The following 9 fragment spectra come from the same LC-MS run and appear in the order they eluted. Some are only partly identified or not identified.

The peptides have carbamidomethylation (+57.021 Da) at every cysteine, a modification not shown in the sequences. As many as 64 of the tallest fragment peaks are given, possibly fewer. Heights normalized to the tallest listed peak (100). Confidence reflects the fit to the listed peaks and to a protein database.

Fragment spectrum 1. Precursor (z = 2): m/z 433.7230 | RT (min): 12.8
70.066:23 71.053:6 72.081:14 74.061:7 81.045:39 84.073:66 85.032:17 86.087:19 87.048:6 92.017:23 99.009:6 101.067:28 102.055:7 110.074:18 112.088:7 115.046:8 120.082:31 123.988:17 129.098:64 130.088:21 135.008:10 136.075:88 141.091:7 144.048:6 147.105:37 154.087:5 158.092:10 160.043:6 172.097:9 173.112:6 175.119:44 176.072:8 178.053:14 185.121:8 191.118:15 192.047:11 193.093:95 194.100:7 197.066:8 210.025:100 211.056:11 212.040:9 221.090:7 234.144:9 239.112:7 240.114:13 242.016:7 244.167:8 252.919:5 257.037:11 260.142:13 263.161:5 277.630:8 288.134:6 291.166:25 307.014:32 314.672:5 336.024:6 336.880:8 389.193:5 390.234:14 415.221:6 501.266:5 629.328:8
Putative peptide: GYQQVGSK [firm]
Labelled peaks:
136.075,immonium Y
291.166,y3
130.088,y1-NH3
390.234,y4
72.081,immonium V
234.144,y2
629.328,y6-NH3
221.090,b2
501.266,y5-NH3
314.672,y6-H2O^2

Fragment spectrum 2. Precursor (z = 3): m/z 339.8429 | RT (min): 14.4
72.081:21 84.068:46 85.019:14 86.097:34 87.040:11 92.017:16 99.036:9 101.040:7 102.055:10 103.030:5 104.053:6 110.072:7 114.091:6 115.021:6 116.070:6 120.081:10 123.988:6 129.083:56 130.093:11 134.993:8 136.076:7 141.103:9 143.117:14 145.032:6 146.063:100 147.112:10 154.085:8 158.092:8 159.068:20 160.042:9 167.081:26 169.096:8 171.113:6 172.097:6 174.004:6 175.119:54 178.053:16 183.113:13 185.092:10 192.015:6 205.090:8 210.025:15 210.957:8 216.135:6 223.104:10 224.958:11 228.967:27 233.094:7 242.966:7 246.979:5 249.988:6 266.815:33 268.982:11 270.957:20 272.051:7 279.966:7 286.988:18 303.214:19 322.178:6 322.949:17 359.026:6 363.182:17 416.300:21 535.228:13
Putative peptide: PAVSKGDGMR [good]
Labelled peaks:
175.119,y1
72.081,immonium V
363.182,y3
535.228,y5
141.103,a2
158.092,y1-NH3
169.096,b2
104.053,immonium M

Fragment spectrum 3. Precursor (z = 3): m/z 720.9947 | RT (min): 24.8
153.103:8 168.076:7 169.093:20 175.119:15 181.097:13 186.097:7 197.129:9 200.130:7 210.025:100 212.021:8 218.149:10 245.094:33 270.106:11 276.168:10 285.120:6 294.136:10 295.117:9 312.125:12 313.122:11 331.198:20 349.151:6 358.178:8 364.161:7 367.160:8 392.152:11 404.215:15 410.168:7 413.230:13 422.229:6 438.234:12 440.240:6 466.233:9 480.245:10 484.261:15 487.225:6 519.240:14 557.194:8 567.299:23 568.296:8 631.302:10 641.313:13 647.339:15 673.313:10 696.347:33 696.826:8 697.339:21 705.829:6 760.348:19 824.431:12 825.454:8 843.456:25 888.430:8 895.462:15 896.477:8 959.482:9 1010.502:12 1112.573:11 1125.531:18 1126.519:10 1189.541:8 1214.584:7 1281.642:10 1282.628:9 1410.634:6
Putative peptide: QGGSPM(ox)IEGVDDAKEM(ox)AHTR [firm]
Labelled peaks:
696.347,y6-CH4SO
567.299,y5-CH4SO
760.348,y6
1125.531,y10-CH4SO
175.119,y1
484.261,y4
641.313,y12-CH4SO^2
413.230,y3
1010.502,y9-CH4SO
312.125,b4-H2O
313.122,b4-NH3
480.245,y8^2
276.168,y2
631.302,y5
673.313,y12^2
959.482,y8
888.430,y7
557.194,b6-NH3
1189.541,y10
168.076,b2-H2O
410.168,b5-NH3

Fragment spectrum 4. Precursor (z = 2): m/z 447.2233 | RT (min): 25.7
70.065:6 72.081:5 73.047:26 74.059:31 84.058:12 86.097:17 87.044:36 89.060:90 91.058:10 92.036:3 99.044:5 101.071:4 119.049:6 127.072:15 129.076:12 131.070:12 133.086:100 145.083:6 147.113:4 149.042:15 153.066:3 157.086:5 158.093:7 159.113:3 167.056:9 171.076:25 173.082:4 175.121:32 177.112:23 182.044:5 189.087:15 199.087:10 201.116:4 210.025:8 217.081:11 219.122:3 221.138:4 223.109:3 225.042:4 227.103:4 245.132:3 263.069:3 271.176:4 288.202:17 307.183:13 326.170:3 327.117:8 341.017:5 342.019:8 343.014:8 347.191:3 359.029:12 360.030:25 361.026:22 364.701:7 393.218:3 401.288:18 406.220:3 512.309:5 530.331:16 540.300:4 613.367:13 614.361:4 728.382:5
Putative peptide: TDM(ox)ELLR [firm]
Labelled peaks:
175.121,y1
74.059,a1
401.288,y3
288.202,y2
86.097,immonium L/I
530.331,y4
189.087,a2
613.367,y5-CH4SO
217.081,b2
158.093,y1-NH3
271.176,y2-NH3

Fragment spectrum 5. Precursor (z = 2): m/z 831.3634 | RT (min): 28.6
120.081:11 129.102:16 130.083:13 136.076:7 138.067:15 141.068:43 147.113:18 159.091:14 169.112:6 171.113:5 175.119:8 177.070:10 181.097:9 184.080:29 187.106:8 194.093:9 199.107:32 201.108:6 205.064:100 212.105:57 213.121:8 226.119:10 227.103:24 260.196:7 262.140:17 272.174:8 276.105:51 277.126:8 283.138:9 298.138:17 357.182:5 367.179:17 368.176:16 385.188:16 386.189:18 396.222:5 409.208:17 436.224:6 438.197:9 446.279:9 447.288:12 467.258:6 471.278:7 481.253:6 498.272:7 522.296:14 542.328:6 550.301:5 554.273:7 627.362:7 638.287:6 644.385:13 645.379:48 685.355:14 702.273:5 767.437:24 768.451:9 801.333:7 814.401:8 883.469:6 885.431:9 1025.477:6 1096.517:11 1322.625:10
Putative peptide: M(ox)GAPEAGM(ox)AEYLFDK [firm]
Labelled peaks:
205.064,b2
276.105,b3
147.113,y1
298.138,internal-APE
409.208,y3
262.140,y2
129.102,y1-H2O
522.296,y4
685.355,y5
120.081,immonium F
226.119,internal-GAP
1322.625,y12-CH4SO
177.070,a2
438.197,b5-CH4SO
885.431,y7
814.401,y6
136.076,immonium Y

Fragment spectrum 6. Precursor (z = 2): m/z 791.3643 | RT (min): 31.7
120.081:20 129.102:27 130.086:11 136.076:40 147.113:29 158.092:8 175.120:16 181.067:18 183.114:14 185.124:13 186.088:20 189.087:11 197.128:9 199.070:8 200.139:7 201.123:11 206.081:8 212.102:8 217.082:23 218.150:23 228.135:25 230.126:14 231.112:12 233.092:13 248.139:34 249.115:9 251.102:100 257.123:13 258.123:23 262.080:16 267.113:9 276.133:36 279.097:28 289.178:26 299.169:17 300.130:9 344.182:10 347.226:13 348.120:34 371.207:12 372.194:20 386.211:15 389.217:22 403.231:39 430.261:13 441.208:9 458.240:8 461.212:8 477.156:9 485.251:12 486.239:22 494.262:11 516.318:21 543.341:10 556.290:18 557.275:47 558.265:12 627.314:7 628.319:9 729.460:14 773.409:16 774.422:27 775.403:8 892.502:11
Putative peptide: DYSEMYSVIM(ox)TVK [fair]; or DYSEM(ox)YSVIMTVK [speculative]
These differ only in where the modification sits.
Labelled peaks (first sequence):
251.102,a2
136.076,immonium Y
348.120,b3-H2O
147.113,y1
279.097,b2
129.102,y1-H2O
347.226,y3
130.086,y1-NH3
494.262,y4
477.156,b4-H2O

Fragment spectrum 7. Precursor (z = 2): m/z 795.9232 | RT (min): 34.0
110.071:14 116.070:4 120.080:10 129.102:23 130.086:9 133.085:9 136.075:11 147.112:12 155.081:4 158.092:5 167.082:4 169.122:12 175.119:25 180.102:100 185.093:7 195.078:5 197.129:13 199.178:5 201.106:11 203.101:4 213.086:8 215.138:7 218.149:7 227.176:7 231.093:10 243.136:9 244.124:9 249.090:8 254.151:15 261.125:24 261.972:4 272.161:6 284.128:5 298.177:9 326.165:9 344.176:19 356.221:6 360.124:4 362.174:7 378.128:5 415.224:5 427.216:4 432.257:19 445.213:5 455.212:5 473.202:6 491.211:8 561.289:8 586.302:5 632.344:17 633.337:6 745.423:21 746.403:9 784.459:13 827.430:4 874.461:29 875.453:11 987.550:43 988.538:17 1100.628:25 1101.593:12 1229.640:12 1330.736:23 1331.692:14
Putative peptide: LM(ox)TEIIELAESGIR [firm]
Labelled peaks:
987.550,y9
874.461,y8
1100.628,y10
175.119,y1
261.125,b2
1330.736,y12
745.423,y7
432.257,y4
632.344,y6
197.129,b2-CH4SO
298.177,b3-CH4SO
491.211,b4
561.289,y5
362.174,b3
473.202,b4-H2O
356.221,internal-EII
158.092,y1-NH3
415.224,y4-NH3
586.302,b5-H2O
427.216,b4-CH4SO

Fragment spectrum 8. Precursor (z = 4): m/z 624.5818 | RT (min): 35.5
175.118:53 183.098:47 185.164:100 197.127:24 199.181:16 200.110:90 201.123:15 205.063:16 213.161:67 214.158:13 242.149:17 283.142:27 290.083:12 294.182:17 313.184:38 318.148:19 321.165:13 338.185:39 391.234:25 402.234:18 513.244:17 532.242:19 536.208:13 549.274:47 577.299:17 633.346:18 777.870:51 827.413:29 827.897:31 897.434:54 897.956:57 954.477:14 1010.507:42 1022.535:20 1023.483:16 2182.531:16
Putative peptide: VLAQLLGM(ox)VCEVRPQVHPNYR [good]
Labelled peaks:
185.164,a2
213.161,b2
175.118,y1
777.870,y12^2
549.274,y4
1010.507,y8
338.185,y2
313.184,internal-LAQ
827.413,y13^2
1022.535,b18^2
532.242,y4-NH3
318.148,internal-LGM(ox)
633.346,y10^2
242.149,internal-QL
205.063,internal-GM(ox)

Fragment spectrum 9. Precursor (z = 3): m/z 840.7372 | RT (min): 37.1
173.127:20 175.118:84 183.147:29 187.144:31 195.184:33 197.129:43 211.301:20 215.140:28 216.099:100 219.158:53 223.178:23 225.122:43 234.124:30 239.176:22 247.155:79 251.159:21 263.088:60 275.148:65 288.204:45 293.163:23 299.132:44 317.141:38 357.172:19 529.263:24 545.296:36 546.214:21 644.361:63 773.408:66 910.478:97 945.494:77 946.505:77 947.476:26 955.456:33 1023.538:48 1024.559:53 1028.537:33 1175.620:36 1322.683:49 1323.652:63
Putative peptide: TNTLDM(ox)QSSGFDALLHEVQEIR [good]
Labelled peaks:
216.099,b2
910.478,y7
175.118,y1
773.408,y6
644.361,y5
1322.683,y11
1023.538,y8
288.204,y2
299.132,b3-H2O
317.141,b3
545.296,y4
357.172,internal-EVQ

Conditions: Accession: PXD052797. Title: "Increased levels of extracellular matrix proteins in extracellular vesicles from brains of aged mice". In terms of species, the sample is from Mus musculus. The sample: strain: C57BL/6J; material: brain extracellular vesicles. Proteolytic enzyme: trypsin. Note that the instrument was Q Exactive HF.